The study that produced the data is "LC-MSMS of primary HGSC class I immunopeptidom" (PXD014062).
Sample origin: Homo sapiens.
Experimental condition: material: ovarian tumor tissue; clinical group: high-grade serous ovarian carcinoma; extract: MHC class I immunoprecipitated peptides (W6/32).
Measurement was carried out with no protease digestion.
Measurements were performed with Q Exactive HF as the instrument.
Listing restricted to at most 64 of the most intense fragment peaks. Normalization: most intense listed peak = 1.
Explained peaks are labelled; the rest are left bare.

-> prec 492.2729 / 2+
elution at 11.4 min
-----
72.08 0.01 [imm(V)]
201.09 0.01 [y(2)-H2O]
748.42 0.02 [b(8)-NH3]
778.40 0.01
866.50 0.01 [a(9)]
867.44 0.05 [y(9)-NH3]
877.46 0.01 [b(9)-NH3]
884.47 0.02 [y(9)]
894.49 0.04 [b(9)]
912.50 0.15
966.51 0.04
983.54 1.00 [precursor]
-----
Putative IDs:
1. VPRGRGAAEA, 0.60